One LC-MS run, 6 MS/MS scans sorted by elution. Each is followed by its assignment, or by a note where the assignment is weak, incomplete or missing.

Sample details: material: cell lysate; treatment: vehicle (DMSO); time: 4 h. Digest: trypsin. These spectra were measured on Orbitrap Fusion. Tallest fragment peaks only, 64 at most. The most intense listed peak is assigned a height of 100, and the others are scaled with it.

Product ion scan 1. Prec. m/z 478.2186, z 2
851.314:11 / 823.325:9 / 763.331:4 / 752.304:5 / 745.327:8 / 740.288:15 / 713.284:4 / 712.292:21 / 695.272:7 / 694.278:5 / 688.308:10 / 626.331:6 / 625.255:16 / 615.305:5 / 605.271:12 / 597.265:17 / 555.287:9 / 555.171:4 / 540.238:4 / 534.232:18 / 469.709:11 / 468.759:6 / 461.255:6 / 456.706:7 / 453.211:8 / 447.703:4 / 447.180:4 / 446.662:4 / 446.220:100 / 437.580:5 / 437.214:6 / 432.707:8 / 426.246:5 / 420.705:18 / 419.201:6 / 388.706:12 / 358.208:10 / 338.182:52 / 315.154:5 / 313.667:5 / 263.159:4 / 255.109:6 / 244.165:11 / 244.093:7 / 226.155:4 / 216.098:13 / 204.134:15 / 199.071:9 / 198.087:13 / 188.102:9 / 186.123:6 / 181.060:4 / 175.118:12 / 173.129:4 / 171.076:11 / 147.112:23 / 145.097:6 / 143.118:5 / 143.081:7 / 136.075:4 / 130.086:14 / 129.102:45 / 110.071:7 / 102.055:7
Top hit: DRFDAM(+15.99)GK [good]
Precursor error: -0.3 ppm
Explained intensity: 44%
Cleavages seen: 6 of 7
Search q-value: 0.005
Stretches of unproven order: R2-F3
What each peak is:
  147.112 y1
  204.134 y2
  420.705 y7++
  419.201 b3
  534.232 b4
  605.271 b5
  752.304 b6
  129.102 y1-H2O
  130.086 y1-NH3
  186.123 y2-H2O
  358.208 y4-CH4SO
  388.706 y7-CH4SO++
  255.109 b2-NH3
  688.308 b6-CH4SO
  745.327 b7-CH4SO
  446.220 parent-CH4SO++
  469.709 parent-NH3++

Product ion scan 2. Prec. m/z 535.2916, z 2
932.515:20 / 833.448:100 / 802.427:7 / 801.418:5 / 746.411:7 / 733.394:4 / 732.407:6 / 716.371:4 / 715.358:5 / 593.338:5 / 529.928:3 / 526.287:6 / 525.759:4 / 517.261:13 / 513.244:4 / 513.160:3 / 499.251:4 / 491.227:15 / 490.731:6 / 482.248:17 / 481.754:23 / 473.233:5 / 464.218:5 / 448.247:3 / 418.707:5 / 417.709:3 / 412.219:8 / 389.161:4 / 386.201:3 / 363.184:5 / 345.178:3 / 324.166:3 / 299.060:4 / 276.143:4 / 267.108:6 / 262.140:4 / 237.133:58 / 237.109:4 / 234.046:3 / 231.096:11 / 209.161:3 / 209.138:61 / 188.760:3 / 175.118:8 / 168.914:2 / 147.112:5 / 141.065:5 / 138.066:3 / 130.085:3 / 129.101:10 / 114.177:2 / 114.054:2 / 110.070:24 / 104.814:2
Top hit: HVSAQVSSVR [fair]
What each peak is:
  175.118 y1
  448.247 y4
  746.411 y7
  833.448 y8
  932.515 y9
  237.133 b2
  324.166 b3
  209.138 a2
  526.287 parent-H2O++
  386.201 int VSAQ
  110.070 imm H

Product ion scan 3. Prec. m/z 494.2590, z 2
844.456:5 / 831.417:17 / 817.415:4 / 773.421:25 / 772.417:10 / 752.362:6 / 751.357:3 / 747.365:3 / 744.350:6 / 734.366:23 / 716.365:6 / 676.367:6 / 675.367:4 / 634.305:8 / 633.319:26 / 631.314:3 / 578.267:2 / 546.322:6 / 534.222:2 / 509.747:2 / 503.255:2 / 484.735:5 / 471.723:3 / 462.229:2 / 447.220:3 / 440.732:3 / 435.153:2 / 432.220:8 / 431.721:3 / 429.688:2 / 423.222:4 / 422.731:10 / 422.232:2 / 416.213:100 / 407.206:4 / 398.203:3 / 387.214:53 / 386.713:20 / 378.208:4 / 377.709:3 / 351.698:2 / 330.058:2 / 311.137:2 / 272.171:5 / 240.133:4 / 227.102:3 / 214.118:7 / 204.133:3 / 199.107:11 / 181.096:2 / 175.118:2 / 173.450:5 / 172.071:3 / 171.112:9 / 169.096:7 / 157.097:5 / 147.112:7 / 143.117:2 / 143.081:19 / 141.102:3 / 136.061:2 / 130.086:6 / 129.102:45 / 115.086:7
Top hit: GVPTSVNGEK [good]
Precursor error: +0.2 ppm
Explained intensity: 46%
Cleavages seen: 5 of 9
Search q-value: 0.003
Stretches of unproven order: G1-V2, S5-V6, N7-E9
What each peak is:
  147.112 y1
  447.220 y4
  633.319 y6
  734.366 y7
  831.417 y8
  416.213 y8++
  157.097 b2
  130.086 y1-NH3
  407.206 y8-H2O++
  129.102 a2
  171.112 int PT-CO
  172.071 int NG
  181.096 int PT-H2O
  199.107 int PT
Likely also present: AAAPETLQGK, 2+, precursor 493.27. Ions: b2 143.081, y2 204.133, b3 214.118, y5 546.322, y6 675.367, y7 772.417

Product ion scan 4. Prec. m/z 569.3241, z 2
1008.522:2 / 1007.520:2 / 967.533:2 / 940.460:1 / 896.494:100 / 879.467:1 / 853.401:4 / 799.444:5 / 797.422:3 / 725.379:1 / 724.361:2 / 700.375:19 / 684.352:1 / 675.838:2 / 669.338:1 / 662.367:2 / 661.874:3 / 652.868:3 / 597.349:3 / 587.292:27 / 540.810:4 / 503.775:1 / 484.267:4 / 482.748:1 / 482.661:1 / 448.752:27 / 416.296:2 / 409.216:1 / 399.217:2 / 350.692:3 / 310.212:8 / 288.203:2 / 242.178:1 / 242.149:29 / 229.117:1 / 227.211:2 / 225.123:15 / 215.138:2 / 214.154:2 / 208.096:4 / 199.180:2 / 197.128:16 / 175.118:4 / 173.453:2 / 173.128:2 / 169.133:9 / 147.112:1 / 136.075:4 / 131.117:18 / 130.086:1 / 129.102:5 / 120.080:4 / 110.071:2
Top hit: LQPVLPWER [good]
Precursor error: -0.5 ppm
Explained intensity: 73%
Cleavages seen: 5 of 8
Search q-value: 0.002
Stretches of unproven order: L1-Q2, P6-E8
What each peak is:
  175.118 y1
  587.292 y4
  700.375 y5
  350.692 y5++
  799.444 y6
  896.494 y7
  448.752 y7++
  242.149 b2
  879.467 y7-NH3
  1007.520 y8-NH3
  503.775 y8-H2O++
  225.123 b2-NH3
  214.154 a2
  169.133 int PV-CO
  197.128 int PV
  310.212 int PVL
  1008.522 y8-NH3 13C

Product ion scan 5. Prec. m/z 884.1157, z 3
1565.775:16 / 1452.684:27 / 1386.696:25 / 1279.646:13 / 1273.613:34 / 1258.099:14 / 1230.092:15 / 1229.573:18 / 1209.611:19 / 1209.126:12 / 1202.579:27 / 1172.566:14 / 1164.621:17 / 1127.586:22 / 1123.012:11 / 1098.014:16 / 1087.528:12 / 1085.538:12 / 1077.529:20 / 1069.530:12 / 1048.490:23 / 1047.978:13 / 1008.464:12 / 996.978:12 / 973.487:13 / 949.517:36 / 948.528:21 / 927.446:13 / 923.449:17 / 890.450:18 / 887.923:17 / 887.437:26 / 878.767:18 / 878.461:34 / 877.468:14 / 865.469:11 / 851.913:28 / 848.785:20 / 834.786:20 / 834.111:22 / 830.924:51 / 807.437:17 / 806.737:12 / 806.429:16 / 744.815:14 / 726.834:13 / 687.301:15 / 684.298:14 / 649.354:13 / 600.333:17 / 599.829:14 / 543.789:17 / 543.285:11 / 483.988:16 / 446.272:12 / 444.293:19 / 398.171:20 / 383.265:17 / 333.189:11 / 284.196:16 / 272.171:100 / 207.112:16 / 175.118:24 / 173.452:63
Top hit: SFYVGEQLRQEDIHAAFTNGVLR [fair]
What each peak is:
  175.118 y1
  444.293 y4
  948.528 y9
  543.285 y10++
  599.829 y11++
  398.171 b3
  1452.684 b12
  726.834 b12++
  1565.775 b13
  851.913 b14++
  887.437 b15++
  1230.092 b22-NH3++
  207.112 a2
  600.333 y11++ 13C

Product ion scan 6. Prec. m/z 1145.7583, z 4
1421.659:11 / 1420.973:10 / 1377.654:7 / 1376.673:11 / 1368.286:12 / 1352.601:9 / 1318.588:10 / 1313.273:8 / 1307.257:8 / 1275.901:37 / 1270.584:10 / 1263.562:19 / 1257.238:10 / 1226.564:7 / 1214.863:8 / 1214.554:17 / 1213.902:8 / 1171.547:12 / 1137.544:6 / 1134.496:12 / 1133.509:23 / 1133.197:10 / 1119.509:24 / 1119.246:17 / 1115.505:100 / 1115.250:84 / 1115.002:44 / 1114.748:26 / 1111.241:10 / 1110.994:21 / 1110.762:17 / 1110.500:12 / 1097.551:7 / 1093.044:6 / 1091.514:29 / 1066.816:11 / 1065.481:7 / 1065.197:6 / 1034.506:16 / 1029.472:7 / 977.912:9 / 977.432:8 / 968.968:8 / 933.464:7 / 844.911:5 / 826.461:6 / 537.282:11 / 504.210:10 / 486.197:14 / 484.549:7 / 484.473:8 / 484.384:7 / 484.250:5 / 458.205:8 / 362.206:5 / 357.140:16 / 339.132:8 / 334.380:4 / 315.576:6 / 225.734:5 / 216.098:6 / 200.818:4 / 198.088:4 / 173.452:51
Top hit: unassigned